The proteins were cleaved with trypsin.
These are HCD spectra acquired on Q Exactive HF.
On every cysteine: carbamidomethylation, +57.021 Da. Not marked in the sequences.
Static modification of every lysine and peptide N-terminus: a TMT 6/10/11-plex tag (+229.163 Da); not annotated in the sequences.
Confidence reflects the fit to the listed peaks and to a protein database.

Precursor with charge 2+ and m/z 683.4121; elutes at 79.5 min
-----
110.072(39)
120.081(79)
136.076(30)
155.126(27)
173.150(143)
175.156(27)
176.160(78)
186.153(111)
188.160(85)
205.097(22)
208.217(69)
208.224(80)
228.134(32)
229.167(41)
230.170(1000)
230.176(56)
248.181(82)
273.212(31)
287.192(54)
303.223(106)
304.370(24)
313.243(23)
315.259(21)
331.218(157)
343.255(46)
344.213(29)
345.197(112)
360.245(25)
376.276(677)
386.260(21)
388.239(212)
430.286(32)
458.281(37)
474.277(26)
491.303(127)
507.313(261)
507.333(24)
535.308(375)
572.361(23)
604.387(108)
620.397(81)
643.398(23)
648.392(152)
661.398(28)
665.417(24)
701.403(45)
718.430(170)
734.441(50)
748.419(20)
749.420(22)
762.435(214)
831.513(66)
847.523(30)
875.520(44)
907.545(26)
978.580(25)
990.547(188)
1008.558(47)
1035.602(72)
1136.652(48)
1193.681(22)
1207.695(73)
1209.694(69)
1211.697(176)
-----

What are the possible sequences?
1. TGFINLDK | very high, 99%

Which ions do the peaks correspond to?
230.17 [tag ion], 376.28 [y1], 535.31 [b3], 507.31 [a3], 762.44 [b5], 388.24 [b2], 990.55 [b7], 718.43 [y4], 331.22 [b1], 648.39 [b4], 491.30 [y2], 604.39 [y3], 303.22 [a1], 620.40 [a4], 120.08 [immonium F], 1035.60 [y7], 831.51 [y5], 734.44 [a5], 701.40 [y4-NH3], 875.52 [b6], 228.13 [int. IN], 847.52 [a6], 474.28 [y2-NH3], 978.58 [y6], 360.25 [a2], 205.10 [int. GF]